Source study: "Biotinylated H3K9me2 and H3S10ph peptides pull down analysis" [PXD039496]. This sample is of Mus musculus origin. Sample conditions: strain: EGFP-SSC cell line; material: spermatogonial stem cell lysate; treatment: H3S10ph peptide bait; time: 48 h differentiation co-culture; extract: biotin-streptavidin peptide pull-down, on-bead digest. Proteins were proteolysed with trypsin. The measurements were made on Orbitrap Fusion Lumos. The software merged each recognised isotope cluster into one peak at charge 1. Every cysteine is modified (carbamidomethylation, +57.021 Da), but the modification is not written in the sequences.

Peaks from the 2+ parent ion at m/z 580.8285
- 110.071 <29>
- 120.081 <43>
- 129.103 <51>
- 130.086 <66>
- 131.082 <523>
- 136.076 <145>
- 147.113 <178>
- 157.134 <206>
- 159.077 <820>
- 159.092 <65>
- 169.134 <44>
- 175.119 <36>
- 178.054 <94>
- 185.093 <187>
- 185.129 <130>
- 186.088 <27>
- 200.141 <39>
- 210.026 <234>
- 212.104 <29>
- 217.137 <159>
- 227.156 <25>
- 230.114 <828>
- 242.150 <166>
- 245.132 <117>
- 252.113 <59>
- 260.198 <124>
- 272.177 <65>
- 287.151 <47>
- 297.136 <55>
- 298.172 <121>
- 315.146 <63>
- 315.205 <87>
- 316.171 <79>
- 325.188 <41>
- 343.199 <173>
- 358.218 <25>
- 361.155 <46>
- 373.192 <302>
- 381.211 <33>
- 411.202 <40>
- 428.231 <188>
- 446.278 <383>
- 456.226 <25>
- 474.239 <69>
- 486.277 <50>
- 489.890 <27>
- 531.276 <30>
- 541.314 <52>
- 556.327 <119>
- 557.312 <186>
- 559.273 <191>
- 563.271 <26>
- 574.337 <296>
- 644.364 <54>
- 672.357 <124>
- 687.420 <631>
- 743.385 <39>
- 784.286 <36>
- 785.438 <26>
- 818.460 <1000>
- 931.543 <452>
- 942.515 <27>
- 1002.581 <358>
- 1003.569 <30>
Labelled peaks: 147.113: y1 +K; 260.198: y2 +L; 446.278: y3 +W; 574.337: y4 +Q; 687.420: y5 +I; 818.460: y6 +M; 931.543: y7 +L; 1002.581: y8 +A; 159.077: b2 +SA; 230.114: b3 +A; 343.199: b4 +L; 474.239: b5 +M; 129.103: y1-H2O; 130.086: y1-NH3; 556.327: y4-H2O; 557.312: y4-NH3; 212.104: b3-H2O; 325.188: b4-H2O; 456.226: b5-H2O; 131.082: a2; 315.205: a4; 157.134: internal-AL-CO; 185.129: internal-AL; 217.137: internal-LM-CO; 242.150: internal-IQ; 245.132: internal-LM; 287.151: internal-QW-CO; 315.146: internal-QW; 316.171: internal-ALM; 358.218: internal-LMI; 373.192: internal-MIQ; 428.231: internal-IQW; 486.277: internal-LMIQ; 541.314: internal-IQWL; 559.273: internal-MIQW; 159.092: Imm-W
Top hit: SAALMIQWLK
Conf.: secure
Elemental formula: C54H89N13O13S | Precursor mass error: +0.1 ppm | Matched intensity: 83% | Cleavages seen: 8 of 9 | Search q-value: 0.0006 | Protein match: WD repeat-containing protein 43 (Wdr43, Q6ZQL4) | Position in protein: 517-526 | Precursor neutral mass: 1159.642 Da | Peptide ends: one end was not made by the enzyme | Residues the ladder does not order: S1-A2